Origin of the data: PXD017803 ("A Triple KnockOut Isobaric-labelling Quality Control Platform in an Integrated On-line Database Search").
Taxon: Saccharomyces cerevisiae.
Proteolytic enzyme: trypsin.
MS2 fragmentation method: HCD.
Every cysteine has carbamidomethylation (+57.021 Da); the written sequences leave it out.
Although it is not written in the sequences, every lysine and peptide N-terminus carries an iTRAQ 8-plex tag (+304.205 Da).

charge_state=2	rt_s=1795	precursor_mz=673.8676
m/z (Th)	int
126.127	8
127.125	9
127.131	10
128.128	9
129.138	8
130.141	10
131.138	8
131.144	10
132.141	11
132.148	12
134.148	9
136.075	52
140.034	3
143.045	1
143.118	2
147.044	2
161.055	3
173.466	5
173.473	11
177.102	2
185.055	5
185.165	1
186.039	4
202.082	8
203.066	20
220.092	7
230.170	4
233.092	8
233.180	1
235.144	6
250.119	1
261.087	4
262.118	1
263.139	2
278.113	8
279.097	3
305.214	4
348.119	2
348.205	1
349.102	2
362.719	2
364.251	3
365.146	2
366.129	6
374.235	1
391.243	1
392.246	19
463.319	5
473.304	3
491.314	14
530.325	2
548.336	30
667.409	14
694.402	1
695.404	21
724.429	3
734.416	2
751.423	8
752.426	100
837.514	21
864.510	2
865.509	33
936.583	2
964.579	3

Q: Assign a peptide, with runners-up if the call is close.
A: SVGFGLVYNS (prob. 99%)

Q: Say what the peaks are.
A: 136.075 -> imm(Y) | 202.082 -> y2-H2O | 203.066 -> y2-NH3 | 220.092 -> y2 | 235.144 -> VY-CO internal | 250.119 -> YN-CO internal | 262.118 -> GFG internal | 263.139 -> VY internal | 278.113 -> YN internal | 305.214 -> intact tag | 364.251 -> a1 | 365.146 -> y3-H2O | 366.129 -> y3-NH3 | 392.246 -> b1 | 463.319 -> a2 | 473.304 -> b2-H2O | 491.314 -> b2 | 530.325 -> b3-H2O | 548.336 -> b3 | 667.409 -> a4 | 695.404 -> b4 | 724.429 -> a5 | 734.416 -> b5-H2O | 752.426 -> b5 | 837.514 -> a6 | 865.509 -> b6 | 936.583 -> a7 | 964.579 -> b7

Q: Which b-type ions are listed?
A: b1, b2, b3, b4, b5, b6 and b7.